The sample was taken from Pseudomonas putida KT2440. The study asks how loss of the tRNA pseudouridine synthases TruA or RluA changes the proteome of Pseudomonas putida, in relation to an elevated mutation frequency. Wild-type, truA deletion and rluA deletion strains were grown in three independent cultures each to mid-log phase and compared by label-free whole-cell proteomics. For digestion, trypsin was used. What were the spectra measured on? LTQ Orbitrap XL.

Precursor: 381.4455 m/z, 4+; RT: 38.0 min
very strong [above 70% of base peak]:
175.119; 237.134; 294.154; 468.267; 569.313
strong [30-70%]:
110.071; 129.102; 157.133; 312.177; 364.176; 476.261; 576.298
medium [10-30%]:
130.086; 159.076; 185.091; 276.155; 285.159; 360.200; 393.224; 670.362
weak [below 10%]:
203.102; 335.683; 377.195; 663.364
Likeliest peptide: VHGVTEETTTGVHR
Certainty: 0.99
Precursor mass error: -0.4 ppm; Explained intensity: 69%; Bond coverage: 8 of 13; Protein: Adenosylhomocysteinase (ahcY, A5WA09); Taxon: Pseudomonas putida; Residues whose order the peaks leave open: V1-H2, T5-T8, G11-V12
Matched peaks: 175.119 (y1); 312.177 (y2); 468.267 (y4); 569.313 (y5); 285.159 (y5(2+)); 670.362 (y6); 335.683 (y6(2+)); 237.134 (b2); 294.154 (b3); 393.224 (b4); 276.155 (y5-18(2+)); 476.261 (b5-18); 159.076 (internal-TG); 185.091 (internal-TT-18); 203.102 (internal-TT); 110.071 (imm(H))